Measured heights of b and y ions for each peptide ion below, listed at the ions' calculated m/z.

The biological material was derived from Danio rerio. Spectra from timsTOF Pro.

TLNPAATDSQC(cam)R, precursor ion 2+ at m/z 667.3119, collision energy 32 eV
329.182:12.8 [b3+]
335.150:10.5 [y2+]
426.235:34.9 [b4+]
463.208:43.0 [y3+]
497.272:25.6 [b5+]
550.240:65.1 [y4+]
568.309:43.0 [b6+]
665.267:45.3 [y5+]
669.357:55.8 [b7+]
766.315:100.0 [y6+]
837.352:41.9 [y7+]
908.389:38.4 [y8+]
1005.442:76.8 [y9+]
1119.485:57.0 [y10+]

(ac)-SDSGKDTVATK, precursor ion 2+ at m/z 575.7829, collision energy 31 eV
248.160:79.7 [y2+]
319.198:82.6 [y3+]
332.109:94.2 [b3+]
389.130:20.3 [b4+]
418.266:58.0 [y4+]
517.225:30.4 [b5+]
519.314:75.3 [y5+]
632.252:52.2 [b6+]
634.341:75.3 [y6+]
733.300:100.0 [b7+]
762.436:46.4 [y7+]
819.457:13.0 [y8+]
832.368:92.8 [b8+]
903.405:52.2 [b9+]
906.489:31.9 [y9+]
1004.453:34.8 [b10+]
1021.516:43.5 [y10+]

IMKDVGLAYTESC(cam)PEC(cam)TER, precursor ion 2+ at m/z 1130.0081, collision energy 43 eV
245.132:23.8 [b2+]
304.162:35.2 [y2+]
373.227:50.5 [b3+]
405.209:57.1 [y3+]
488.254:20.0 [b4+]
565.240:8.6 [y4+]
587.322:63.8 [b5+]
644.344:38.1 [b6+]
757.428:33.3 [b7+]
791.335:60.9 [y6+]
828.465:100.0 [b8+]
951.366:43.8 [y7+]
991.528:87.6 [b9+]
1038.398:79.1 [y8+]
1092.576:8.6 [b10+]
1167.441:42.8 [y9+]
1221.618:9.5 [b11+]
1268.488:51.4 [y10+]
1308.650:19.0 [b12+]
1431.552:18.1 [y11+]
1502.589:22.9 [y12+]

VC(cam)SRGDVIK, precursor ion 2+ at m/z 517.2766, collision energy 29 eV
260.106:13.4 [b2+]
260.197:9.7 [y2+]
359.265:12.7 [y3+]
503.239:9.0 [b4+]
531.314:11.3 [y5+]
675.288:88.9 [b6+]
687.415:9.0 [y6+]
774.356:100.0 [b7+]
774.447:10.9 [y7+]
887.440:48.6 [b8+]
934.477:5.7 [y8+]

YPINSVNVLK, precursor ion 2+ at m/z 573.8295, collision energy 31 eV
260.197:8.3 [y2+]
261.123:17.0 [b2+]
359.265:11.0 [y3+]
374.207:60.6 [b3+]
473.308:21.2 [y4+]
488.250:18.9 [b4+]
572.377:28.0 [y5+]
575.282:8.7 [b5+]
659.409:27.7 [y6+]
674.351:9.9 [b6+]
773.452:100.0 [y7+]
788.394:33.7 [b7+]
886.536:68.9 [y8+]
887.462:15.5 [b8+]
983.588:9.1 [y9+]